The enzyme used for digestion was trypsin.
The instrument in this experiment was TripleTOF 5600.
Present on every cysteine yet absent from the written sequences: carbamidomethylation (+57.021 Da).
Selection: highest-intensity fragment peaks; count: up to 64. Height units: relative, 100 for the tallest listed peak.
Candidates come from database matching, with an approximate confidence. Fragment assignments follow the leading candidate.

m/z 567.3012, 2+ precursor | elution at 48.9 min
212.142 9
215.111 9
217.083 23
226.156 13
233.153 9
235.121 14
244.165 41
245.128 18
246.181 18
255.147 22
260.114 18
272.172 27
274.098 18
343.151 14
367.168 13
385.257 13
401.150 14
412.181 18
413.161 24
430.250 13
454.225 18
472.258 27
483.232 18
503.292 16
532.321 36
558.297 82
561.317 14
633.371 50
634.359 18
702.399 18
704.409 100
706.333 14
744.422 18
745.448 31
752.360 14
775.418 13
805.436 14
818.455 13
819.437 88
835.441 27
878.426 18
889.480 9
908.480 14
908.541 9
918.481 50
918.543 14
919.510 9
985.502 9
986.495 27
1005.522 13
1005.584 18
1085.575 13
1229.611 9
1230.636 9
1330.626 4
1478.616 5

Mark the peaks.
mz,ion
272.17,y2 +PR
385.26,y3 +L
532.32,y4 +F
633.37,y5 +T
704.41,y6 +A
819.44,y7 +D
1005.52,y9 +SV
255.15,y2-NH3
412.18,b4-H2O
413.16,b4-NH3
558.30,precursor-H2O^2+

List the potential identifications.
QSVDATFLPR (99%)

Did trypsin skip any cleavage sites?
No.

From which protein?
Uridine phosphorylase (upp1, A0A8C7RVA9), residues 160 to 169.

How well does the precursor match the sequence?
Taking 567.3011 as the calculated m/z, the error equals +0.2 ppm.